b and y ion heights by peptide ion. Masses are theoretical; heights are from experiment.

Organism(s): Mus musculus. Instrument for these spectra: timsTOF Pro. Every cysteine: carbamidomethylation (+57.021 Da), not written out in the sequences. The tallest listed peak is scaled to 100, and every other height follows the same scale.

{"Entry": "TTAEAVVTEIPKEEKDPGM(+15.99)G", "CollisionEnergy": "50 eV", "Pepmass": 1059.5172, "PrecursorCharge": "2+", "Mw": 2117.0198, "peak_list": {"377.149": [30, "y4"], "403.182": [44, "b4"], "492.176": [51, "y5"], "573.288": [100, "b6"], "672.356": [97, "b7"], "773.404": [63, "b8"], "1015.531": [53, "b10"], "1103.504": [38, "y10"]}}

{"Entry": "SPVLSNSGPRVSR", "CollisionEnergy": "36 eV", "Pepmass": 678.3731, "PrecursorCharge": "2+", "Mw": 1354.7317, "peak_list": {"361.219": [100, "y3"], "397.245": [97, "b4"], "484.277": [62, "b5"], "614.373": [28, "y5"], "839.426": [36, "b9"], "872.470": [86, "y8"], "959.502": [52, "y9"], "995.527": [86, "b10"], "1094.595": [95, "b11"]}}

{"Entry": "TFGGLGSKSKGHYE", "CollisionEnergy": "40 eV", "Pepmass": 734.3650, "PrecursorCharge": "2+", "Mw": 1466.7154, "peak_list": {"311.124": [75, "y2"], "363.166": [72, "b4"], "448.183": [57, "y3"], "476.250": [91, "b5"], "505.204": [36, "y4"], "633.299": [71, "y5"], "720.331": [48, "y6"], "748.399": [64, "b8"], "848.426": [97, "y7"], "935.458": [90, "y8"], "963.526": [16, "b10"], "992.480": [100, "y9"], "1020.547": [39, "b11"]}}

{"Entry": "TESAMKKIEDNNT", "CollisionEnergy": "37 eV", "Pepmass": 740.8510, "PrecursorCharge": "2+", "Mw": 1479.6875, "peak_list": {"318.130": [91, "b3"], "348.151": [69, "y3"], "463.178": [89, "y4"], "592.221": [100, "y5"], "648.302": [65, "b6"], "705.305": [67, "y6"], "776.397": [52, "b7"], "833.400": [51, "y7"], "889.481": [12, "b8"], "961.495": [58, "y8"], "1018.524": [41, "b9"], "1092.535": [57, "y9"]}}

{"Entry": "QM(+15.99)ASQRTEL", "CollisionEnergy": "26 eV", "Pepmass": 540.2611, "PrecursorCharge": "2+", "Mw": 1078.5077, "peak_list": {"347.138": [50, "b3"], "434.170": [35, "b4"], "518.293": [55, "y4"], "646.352": [66, "y5"], "718.330": [18, "b6"], "733.384": [73, "y6"], "804.421": [100, "y7"], "819.378": [31, "b7"], "951.456": [46, "y8"]}}

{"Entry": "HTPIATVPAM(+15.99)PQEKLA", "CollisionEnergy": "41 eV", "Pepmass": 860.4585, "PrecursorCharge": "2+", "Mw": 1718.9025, "peak_list": {"449.251": [55, "b4"], "520.288": [53, "b5"], "588.335": [45, "y5"], "685.388": [41, "y6"], "720.404": [76, "b7"], "817.457": [29, "b8"], "1000.513": [16, "y9"], "1035.529": [100, "b10"], "1099.582": [29, "y10"]}}

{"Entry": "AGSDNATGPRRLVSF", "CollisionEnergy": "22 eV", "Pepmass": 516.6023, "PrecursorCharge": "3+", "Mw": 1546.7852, "peak_list": {"331.125": [20, "b4"], "445.168": [31, "b5"], "466.277": [32, "y8 2+"], "516.801": [51, "y9 2+"], "552.320": [39, "y10 2+"], "609.341": [37, "y11 2+"], "666.855": [83, "y12 2+"], "691.860": [6, "b14 2+"], "710.371": [100, "y13 2+"], "738.881": [75, "y14 2+"], "771.327": [17, "b9"], "874.526": [36, "y7"]}}